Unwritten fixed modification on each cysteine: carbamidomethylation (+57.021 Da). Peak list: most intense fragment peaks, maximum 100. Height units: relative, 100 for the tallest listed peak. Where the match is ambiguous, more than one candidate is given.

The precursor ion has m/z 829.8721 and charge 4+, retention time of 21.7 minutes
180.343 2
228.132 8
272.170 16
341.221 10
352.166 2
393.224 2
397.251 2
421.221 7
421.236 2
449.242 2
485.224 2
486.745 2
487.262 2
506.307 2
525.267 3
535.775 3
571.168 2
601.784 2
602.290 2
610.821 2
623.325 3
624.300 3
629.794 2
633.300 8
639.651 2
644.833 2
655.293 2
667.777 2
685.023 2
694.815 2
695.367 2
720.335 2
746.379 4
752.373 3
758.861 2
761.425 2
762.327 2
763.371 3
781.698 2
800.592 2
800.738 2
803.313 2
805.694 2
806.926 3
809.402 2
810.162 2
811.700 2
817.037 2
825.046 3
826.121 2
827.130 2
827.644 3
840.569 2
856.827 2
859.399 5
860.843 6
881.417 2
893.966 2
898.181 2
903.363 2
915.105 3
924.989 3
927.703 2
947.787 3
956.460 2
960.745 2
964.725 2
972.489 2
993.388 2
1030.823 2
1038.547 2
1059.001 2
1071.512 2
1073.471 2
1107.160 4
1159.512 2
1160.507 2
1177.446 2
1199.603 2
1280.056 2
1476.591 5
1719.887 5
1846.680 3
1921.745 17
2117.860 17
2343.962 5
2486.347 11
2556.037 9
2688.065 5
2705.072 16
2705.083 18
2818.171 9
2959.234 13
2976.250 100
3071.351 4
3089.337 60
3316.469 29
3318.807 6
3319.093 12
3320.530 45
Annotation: 272.170 y2 | 623.325 y5 | 752.373 y6 | 881.417 y7 | 1159.512 y9 | 1476.591 y12 | 803.313 y13^2 | 1921.745 y16 | 2117.860 y18 | 2343.962 y20 | 2556.037 y22 | 2976.250 y26 | 3089.337 y27 | 228.132 b2 | 341.221 b3 | 761.425 b7 | 487.262 b9^2 | 535.775 b10^2 | 1199.603 b11 | 2959.234 y26-NH3 | 3071.351 y27-H2O | 421.236 b8-NH3^2 | 3316.469 precursor | 421.221 int PVSH | 633.300 int PVSHPD | 1160.507 y9+i
Sequence: VQIPVSHPDPEPVSDNEDDSYDEEVHDPR (secure, 99%)
Mods: none
Calculated monoisotopic mass: 3315.4440 Da
Backbone bonds with an ion: 14 of 28
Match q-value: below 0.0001
Source protein: Tight junction protein 1 (Tjp1, P39447)
Protein's organism: Mus musculus
Precursor neutral mass: 3315.459 Da

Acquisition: The sample was obtained from Mus musculus. Experimental condition: material: bone marrow myeloma cells; treatment: immunoprecipitation with anti-YBX1 antibody; extract: YBX1 immunoprecipitate, in-gel trypsin digest. Cleaved with trypsin. MS2 spectra: CID, acquired on Q Exactive HF.